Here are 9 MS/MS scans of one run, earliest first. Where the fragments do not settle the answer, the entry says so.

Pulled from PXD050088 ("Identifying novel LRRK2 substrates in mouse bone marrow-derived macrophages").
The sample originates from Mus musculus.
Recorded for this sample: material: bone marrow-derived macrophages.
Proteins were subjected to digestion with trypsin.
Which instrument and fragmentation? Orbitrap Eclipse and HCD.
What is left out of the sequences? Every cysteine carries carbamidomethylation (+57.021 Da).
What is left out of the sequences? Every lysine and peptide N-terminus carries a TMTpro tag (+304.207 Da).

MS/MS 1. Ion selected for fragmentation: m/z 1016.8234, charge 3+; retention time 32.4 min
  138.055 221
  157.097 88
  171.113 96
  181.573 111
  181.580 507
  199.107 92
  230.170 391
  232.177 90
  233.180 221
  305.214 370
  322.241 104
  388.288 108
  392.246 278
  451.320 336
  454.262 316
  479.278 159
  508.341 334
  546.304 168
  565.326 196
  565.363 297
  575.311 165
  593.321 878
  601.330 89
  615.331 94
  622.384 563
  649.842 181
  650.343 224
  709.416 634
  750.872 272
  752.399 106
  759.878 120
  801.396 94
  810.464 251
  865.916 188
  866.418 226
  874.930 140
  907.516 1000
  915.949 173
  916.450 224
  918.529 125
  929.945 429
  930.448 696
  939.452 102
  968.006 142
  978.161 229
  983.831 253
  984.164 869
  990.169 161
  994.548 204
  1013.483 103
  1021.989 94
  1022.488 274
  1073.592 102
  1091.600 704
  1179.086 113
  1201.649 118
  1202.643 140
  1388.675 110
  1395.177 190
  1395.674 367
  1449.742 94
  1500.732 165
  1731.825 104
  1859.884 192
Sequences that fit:
  SSNPPARSQS(+79.97)SDTEQPSPTSGGGK with an M+1 precursor | 90%
Mods: phosphorylation on S10
Species: Mus musculus
Precursor neutral mass: 3047.448 Da (M+1 peak)
Residues the ladder does not order: P4-Q9, S10-D12, T13-Q15
Explained peaks: 171.113 = internal-PT-CO; 199.107 = internal-PT; 305.214 = cleaved tag; 392.246 = b1; 451.320 = y1; 454.262 = y7^2; 479.278 = b2; 508.341 = y2; 546.304 = y9^2; 565.326 = a3; 565.363 = y3; 575.311 = b3-H2O; 593.321 = b3; 601.330 = y10-H2O^2; 615.331 = b9^2; 622.384 = y4; 649.842 = b10-H3PO4^2; 650.343 = b10-H3PO4^2+i; 709.416 = y5; 750.872 = b12-H3PO4^2; 801.396 = b13-H3PO4^2; 810.464 = y6; 865.916 = b14-H3PO4^2; 866.418 = b14-H3PO4^2+i; 907.516 = y7; 929.945 = b15-H3PO4^2; 930.448 = b15-H3PO4^2+i; 983.831 = precursor-H3PO4^3; 984.164 = precursor-H3PO4^3+i; 994.548 = y8; 1021.989 = b17-H3PO4^2; 1022.488 = b17-H3PO4^2+i; 1073.592 = y9-H2O; 1091.600 = y9; 1179.086 = y21-H3PO4^2; 1201.649 = y10-H2O; 1202.643 = y10-NH3; 1449.742 = y12; 1500.732 = b12-H3PO4

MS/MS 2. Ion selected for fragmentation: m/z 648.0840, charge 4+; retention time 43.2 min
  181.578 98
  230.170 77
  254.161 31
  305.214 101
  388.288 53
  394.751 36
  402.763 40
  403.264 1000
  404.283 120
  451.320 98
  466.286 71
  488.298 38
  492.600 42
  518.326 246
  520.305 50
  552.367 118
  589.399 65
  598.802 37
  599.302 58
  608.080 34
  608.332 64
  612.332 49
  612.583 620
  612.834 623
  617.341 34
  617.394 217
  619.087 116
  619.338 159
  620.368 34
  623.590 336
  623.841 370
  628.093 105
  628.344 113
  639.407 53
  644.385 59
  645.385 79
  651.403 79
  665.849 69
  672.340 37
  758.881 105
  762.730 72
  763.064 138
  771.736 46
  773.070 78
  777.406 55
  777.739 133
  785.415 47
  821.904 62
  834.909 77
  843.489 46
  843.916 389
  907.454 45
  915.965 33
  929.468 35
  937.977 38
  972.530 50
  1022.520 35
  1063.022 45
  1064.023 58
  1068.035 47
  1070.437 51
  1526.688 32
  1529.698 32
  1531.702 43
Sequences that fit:
  VNVPEESRN(+0.98)GETS(+79.97)PRTK | 90%
Mods: deamidation on N9 and phosphorylation on S13
Error: -0.9 ppm
Species: Mus musculus
Precursor neutral mass: 2588.307 Da
Residues the ladder does not order: P4-E5, S7-R8, G10-E11, T12-S13, P14-R15
Explained peaks: 254.161 = internal-PR; 305.214 = cleaved tag; 394.751 = y4-NH3^2; 403.264 = y4^2; 404.283 = b1; 451.320 = y1; 488.298 = y6-H3PO4^2; 518.326 = b2; 552.367 = y2; 589.399 = a3; 608.332 = b8^2; 617.394 = b3; 623.590 = precursor-H3PO4^4; 623.841 = precursor-H3PO4^4+i; 665.849 = b9^2; 758.881 = b11^2; 843.489 = b5; 843.916 = b13-H3PO4^2; 937.977 = y14-H3PO4^2; 972.530 = b6

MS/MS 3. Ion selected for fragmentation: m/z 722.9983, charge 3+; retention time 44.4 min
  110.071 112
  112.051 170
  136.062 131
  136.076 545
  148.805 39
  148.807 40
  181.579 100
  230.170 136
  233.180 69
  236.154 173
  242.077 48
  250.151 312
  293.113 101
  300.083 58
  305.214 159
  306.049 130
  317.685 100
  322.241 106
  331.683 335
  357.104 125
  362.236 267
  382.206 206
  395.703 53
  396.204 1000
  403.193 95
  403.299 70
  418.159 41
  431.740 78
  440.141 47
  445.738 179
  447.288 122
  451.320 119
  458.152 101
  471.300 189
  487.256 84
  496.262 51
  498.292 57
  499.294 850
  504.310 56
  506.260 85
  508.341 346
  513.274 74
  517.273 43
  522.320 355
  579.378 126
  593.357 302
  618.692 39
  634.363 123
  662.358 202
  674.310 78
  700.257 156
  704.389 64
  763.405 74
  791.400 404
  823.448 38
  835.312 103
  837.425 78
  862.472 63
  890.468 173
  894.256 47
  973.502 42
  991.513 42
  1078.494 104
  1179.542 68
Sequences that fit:
  GPSSQEDESGGLEDSPDR with an M+1 precursor | 35%
Precursor neutral mass: 2165.973 Da (M+1 peak)
Explained peaks: 305.214 = cleaved tag; 362.236 = b1; 890.468 = b6

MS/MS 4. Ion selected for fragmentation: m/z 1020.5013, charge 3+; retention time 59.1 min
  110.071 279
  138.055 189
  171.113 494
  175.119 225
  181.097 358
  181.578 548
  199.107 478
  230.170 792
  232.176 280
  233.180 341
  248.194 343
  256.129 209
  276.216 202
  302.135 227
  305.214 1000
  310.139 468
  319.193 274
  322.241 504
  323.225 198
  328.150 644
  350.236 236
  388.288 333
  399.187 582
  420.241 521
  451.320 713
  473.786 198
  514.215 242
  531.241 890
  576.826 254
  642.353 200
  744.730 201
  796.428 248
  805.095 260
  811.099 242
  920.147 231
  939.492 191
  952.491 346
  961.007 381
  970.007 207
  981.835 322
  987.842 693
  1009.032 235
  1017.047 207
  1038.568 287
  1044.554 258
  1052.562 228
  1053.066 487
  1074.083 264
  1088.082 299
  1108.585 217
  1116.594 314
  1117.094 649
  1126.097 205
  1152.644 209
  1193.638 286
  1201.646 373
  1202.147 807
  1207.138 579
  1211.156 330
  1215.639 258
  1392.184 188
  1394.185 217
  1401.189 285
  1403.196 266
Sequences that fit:
  DS(+79.97)VALRHSNPRAEAELAAGPTPTEAN with an M+1 precursor | 50%
  DSVALRHS(+79.97)NPRAEAELAAGPTPTEAN with an M+1 precursor | 40%
Species: Mus musculus
Precursor neutral mass: 3058.482 Da (M+1 peak)
Explained peaks for the leading candidate: 110.071 = immonium H; 305.214 = cleaved tag; 420.241 = b1; 514.215 = y5-NH3; 531.241 = y5; 576.826 = b8-H3PO4^2; 1017.047 = b16-H3PO4^2; 1052.562 = b17-H3PO4^2; 1053.066 = b17-H3PO4^2+i; 1088.082 = b18-H3PO4^2; 1116.594 = b19-H3PO4^2; 1117.094 = b19-H3PO4^2+i; 1152.644 = b8-H3PO4; 1215.639 = b21-H3PO4^2

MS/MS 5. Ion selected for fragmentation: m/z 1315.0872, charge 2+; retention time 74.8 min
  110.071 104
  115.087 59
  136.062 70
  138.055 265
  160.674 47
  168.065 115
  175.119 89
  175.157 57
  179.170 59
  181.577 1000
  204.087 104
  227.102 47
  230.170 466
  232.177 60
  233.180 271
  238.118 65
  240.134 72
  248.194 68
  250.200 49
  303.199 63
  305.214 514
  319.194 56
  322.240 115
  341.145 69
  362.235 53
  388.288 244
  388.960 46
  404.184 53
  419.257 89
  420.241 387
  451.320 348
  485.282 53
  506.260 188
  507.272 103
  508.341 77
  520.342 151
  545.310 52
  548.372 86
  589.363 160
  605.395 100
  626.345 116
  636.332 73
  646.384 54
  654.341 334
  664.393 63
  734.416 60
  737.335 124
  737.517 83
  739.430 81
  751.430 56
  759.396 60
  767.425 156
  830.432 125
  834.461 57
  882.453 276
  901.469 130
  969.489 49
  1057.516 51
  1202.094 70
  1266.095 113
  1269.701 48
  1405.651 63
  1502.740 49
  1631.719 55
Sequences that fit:
  DSFIDSSSSSSNCTSGSS(+79.97)K with an M+1 precursor | 85%
Mods: phosphorylation on S18
Species: Mus musculus
Precursor neutral mass: 2628.160 Da (M+1 peak)
Residues the ladder does not order: S7-S18
Explained peaks: 305.214 = cleaved tag; 420.241 = b1; 451.320 = y1; 507.272 = b2; 520.342 = y2-H3PO4; 626.345 = a3; 636.332 = b3-H2O; 654.341 = b3; 664.393 = y4-H3PO4; 739.430 = a4; 751.430 = y5-H3PO4; 767.425 = b4; 882.453 = b5; 969.489 = b6

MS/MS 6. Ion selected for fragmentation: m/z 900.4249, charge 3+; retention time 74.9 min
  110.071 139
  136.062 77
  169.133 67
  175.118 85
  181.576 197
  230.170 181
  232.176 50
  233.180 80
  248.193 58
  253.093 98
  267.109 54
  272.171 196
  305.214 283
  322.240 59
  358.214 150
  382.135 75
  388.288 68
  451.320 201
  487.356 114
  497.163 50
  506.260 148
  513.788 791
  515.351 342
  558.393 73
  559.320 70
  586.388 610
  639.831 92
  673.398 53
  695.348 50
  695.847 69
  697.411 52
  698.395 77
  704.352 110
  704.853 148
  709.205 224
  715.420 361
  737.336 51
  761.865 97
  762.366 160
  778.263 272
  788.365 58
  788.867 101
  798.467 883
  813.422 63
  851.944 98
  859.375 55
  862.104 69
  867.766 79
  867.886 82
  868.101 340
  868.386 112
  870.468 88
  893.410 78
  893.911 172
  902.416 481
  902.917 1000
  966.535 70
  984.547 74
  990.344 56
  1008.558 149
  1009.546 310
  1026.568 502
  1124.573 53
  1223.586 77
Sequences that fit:
  PLAPDPS(+79.97)DDEHDPVDSISRPR | 99%
Mods: phosphorylation on S7
Error: -1.2 ppm
Species: Mus musculus
Precursor neutral mass: 2698.253 Da
Residues the ladder does not order: P1-L2, P4-D5, P6-D8, H11-D12, P13-D15, S16-R19
Explained peaks: 110.071 = immonium H; 175.118 = y1; 253.093 = internal-HD; 267.109 = internal-EH; 272.171 = y2; 305.214 = cleaved tag; 358.214 = y6^2; 382.135 = internal-DEH; 487.356 = a2; 497.163 = internal-DDEH; 513.788 = y9^2; 515.351 = b2; 558.393 = a3; 586.388 = b3; 639.831 = y11^2; 695.348 = y12-H2O^2; 695.847 = y12-H2O^2+i; 697.411 = y6-H2O; 698.395 = y6-NH3; 704.352 = y12^2; 704.853 = y12^2+i; 715.420 = y6; 761.865 = y13^2; 762.366 = y13^2+i; 788.365 = b12-H3PO4^2; 788.867 = b12-H3PO4^2+i; 798.467 = b5; 813.422 = y7-NH3; 867.766 = precursor-H3PO4^3; 902.416 = y16-H3PO4^2; 902.917 = y16-H3PO4^2+i; 1008.558 = y9-H2O; 1009.546 = y9-NH3; 1026.568 = y9; 1124.573 = y10-NH3

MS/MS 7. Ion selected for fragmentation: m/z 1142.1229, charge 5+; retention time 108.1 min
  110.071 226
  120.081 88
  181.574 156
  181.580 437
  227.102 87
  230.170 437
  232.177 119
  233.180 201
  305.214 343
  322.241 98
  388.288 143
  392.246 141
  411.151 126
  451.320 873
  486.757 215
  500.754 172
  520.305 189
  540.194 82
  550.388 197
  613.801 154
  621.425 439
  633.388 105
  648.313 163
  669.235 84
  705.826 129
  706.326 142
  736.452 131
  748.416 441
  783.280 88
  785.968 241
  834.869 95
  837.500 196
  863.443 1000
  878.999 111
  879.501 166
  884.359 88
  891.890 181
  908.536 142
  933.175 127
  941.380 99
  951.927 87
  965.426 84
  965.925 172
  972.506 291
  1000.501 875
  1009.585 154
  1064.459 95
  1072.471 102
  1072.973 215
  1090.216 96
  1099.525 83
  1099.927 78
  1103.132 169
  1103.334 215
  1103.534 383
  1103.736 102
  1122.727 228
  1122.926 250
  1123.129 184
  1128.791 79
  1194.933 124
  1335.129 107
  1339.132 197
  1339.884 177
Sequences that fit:
  SQLDDHPES(+79.97)DEENFVDVGDDS(+79.97)DDEKFTDADKETATDAVK with an M+1 precursor | 65%
  SQLDDHPES(+79.97)DEENFVDVGDDSDDEKFT(+79.97)DADKETATDAVK with an M+1 precursor | 35%
Species: Mus musculus
Precursor neutral mass: 5705.578 Da (M+1 peak)
Explained peaks for the leading candidate: 110.071 = immonium H; 120.081 = immonium F; 227.102 = internal-PE; 305.214 = cleaved tag; 392.246 = b1; 451.320 = y1; 500.754 = b6^2; 520.305 = b2; 550.388 = y2; 613.801 = b8^2; 621.425 = y3; 633.388 = b3; 648.313 = b9-H3PO4^2; 705.826 = b10-H3PO4^2; 706.326 = b10-H3PO4^2+i; 736.452 = y4; 748.416 = b4; 785.968 = y9^2; 834.869 = b12-H3PO4^2; 837.500 = y5; 863.443 = b5; 878.999 = y11^2; 879.501 = y11^2+i; 891.890 = b13-H3PO4^2; 908.536 = y6; 965.426 = b14-H3PO4^2; 965.925 = b14-H3PO4^2+i; 972.506 = a6; 1000.501 = b6; 1009.585 = y7; 1072.471 = b16-H3PO4^2; 1072.973 = b16-H3PO4^2+i; 1103.534 = y21^3

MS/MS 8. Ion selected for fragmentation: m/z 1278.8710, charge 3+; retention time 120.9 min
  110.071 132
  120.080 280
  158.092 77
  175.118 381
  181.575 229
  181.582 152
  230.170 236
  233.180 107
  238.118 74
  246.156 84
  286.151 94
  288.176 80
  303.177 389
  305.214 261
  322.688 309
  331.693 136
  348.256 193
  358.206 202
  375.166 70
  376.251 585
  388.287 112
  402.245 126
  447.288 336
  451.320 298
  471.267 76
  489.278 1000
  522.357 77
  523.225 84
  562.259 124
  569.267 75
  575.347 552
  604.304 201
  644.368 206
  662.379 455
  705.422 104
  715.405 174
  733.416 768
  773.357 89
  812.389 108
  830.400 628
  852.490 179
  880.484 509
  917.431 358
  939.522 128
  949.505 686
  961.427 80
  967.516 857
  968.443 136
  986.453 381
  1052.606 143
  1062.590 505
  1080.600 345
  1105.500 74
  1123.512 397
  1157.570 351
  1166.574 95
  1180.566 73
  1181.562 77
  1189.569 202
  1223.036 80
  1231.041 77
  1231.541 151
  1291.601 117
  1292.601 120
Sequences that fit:
  AAQSAFSIPS(+79.97)AGGGGGPYGS(+79.97)QDSVHS(+79.97)SPEDSVGAR | 15%
  AAQSAFSIPS(+79.97)AGGGGGPYGSQDS(+79.97)VHS(+79.97)SPEDSVGAR | 15%
  AAQSAFSIPS(+79.97)AGGGGGPYGS(+79.97)QDSVHSS(+79.97)PEDSVGAR | 15%
  AAQSAFSIPS(+79.97)AGGGGGPYGSQDS(+79.97)VHSS(+79.97)PEDSVGAR | 10%
Precursor neutral mass: 3833.591 Da
Explained peaks for the leading candidate: 110.071 = immonium H; 120.080 = immonium F; 158.092 = y1-NH3; 175.118 = y1; 246.156 = y2; 286.151 = y3-NH3; 303.177 = y3; 305.214 = cleaved tag; 348.256 = a1; 375.166 = internal-GGPY; 376.251 = b1; 402.245 = y4; 447.288 = b2; 471.267 = y5-H2O; 489.278 = y5; 562.259 = y11-H3PO4^2; 575.347 = b3; 604.304 = y6; 644.368 = b4-H2O; 662.379 = b4; 705.422 = a5; 715.405 = b5-H2O; 733.416 = b5; 812.389 = y8-H2O; 830.400 = y8; 852.490 = a6; 880.484 = b6; 917.431 = y9; 939.522 = a7; 949.505 = b7-H2O; 967.516 = b7; 986.453 = y10-H3PO4; 1052.606 = a8; 1062.590 = b8-H2O; 1080.600 = b8; 1123.512 = y11-H3PO4

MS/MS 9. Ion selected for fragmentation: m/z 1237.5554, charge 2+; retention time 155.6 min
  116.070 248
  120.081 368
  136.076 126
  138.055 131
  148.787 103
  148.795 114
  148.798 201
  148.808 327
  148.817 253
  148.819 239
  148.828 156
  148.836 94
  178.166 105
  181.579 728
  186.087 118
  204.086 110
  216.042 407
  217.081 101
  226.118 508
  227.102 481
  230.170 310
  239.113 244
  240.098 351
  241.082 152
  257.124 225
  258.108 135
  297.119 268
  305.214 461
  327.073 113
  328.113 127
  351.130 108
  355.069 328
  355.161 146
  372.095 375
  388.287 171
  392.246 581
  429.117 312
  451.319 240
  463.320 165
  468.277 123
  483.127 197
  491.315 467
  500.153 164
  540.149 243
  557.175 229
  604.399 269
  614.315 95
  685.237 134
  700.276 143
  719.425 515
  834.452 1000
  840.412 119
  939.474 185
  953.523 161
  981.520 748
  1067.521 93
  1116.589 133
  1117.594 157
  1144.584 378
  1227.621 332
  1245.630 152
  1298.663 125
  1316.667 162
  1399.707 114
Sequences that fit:
  SVLDDFYTAT(+79.97)EGQYQQQP | 90%
  SVLDDFYTATEGQY(+79.97)QQQP | 10%
Mods: phosphorylation on T10
Error: -2.0 ppm
Species: Mus musculus
Precursor neutral mass: 2473.096 Da
Peptide ends: one end was not made by the enzyme
Residues the ladder does not order: T10-Q17
Explained peaks for the leading candidate: 116.070 = y1; 120.081 = immonium F; 136.076 = immonium Y; 226.118 = y2-H2O; 227.102 = y2-NH3; 305.214 = cleaved tag; 355.161 = y3-NH3; 392.246 = b1; 463.320 = a2; 491.315 = b2; 604.399 = b3; 719.425 = b4; 834.452 = b5; 953.523 = a6; 981.520 = b6; 1116.589 = a7; 1117.594 = a7+i; 1144.584 = b7; 1227.621 = b8-H2O; 1245.630 = b8; 1298.663 = b9-H2O; 1316.667 = b9; 1399.707 = b10-H3PO4